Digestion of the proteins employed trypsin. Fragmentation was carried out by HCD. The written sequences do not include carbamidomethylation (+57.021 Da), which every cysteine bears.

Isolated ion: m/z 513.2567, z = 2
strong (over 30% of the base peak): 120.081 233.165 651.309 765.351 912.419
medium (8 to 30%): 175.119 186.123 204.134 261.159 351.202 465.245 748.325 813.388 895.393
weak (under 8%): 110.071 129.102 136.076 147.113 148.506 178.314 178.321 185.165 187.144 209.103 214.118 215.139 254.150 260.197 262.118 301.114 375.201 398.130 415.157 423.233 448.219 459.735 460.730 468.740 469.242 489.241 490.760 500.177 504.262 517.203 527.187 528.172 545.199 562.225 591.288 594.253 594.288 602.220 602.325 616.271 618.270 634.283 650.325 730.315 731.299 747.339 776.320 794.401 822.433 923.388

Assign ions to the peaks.
765.351 -> y7, 233.165 -> a2, 120.081 -> imm(F), 651.309 -> y6, 912.419 -> y8, 261.159 -> b2, 748.325 -> y7-NH3, 351.202 -> y3, 465.245 -> y4, 186.123 -> y2-H2O, 204.134 -> y2, 895.393 -> y8-NH3, 129.102 -> y1-H2O, 301.114 -> NGE internal, 262.118 -> FN internal, 415.157 -> NGEN internal, 147.113 -> y1, 594.288 -> y5, 448.219 -> y4-NH3, 747.339 -> y7-H2O, 375.201 -> b3, 634.283 -> y6-NH3

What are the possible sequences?
LFNGENFGK
How sure: confident
Also possible: none

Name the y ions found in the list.
y1, y2, y3, y4, y5, y6, y7 and y8.

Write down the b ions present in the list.
b2 and b3.